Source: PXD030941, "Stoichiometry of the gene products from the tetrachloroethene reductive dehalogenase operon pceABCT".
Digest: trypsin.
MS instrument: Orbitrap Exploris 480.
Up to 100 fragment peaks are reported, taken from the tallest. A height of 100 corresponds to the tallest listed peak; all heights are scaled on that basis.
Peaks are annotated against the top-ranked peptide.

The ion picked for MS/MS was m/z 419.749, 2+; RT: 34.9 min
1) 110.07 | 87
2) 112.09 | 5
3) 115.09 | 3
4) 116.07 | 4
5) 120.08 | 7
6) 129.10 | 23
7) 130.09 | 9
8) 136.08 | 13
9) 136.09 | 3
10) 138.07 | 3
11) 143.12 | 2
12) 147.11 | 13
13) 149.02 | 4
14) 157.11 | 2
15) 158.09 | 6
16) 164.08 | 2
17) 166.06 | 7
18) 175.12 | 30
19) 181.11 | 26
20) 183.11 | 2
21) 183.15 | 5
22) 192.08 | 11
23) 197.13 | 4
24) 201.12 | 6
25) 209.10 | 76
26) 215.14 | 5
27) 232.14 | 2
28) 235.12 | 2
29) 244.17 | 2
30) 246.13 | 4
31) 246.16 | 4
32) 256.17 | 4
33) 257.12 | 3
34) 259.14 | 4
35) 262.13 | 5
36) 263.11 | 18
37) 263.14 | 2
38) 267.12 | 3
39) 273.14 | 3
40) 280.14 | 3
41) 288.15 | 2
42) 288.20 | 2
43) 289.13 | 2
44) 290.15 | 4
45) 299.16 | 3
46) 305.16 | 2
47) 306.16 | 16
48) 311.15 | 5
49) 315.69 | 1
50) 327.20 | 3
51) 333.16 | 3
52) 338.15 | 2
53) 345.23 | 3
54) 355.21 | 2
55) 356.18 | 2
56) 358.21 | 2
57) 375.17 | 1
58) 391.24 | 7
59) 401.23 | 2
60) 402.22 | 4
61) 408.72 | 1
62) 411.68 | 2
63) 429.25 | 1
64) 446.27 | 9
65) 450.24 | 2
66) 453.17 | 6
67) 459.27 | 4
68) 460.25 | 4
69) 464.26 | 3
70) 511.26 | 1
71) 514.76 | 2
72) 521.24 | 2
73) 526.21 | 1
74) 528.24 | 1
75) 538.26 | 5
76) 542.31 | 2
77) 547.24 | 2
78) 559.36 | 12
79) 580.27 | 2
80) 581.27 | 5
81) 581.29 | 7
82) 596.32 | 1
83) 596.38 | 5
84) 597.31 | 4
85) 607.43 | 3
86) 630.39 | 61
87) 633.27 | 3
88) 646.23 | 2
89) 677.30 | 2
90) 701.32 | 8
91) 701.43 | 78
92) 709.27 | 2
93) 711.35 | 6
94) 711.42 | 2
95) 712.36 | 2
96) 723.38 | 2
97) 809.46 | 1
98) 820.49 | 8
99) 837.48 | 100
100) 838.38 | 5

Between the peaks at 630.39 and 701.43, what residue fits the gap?
Subtraction gives 71.04, which matches the residue mass of alanine (A) (71.04).

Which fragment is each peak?
175.12: y1 +R, 446.27: y4 +AVT, 559.36: y5 +I, 630.39: y6 +A, 701.43: y7 +A, 209.10: b2 +HA, 280.14: b3 +A, 464.26: b5 +IA, 157.11: y1-H2O, 158.09: y1-NH3, 259.14: y2-NH3, 358.21: y3-NH3, 429.25: y4-NH3, 262.13: b3-H2O, 181.11: a2, 183.11: internal VT-H2O, 201.12: internal VT, 256.17: internal AAI, 327.20: internal AAIA, 110.07: Imm-H, 112.09: Imm-R-NH3

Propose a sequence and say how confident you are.
HAAIAVTR, 0.99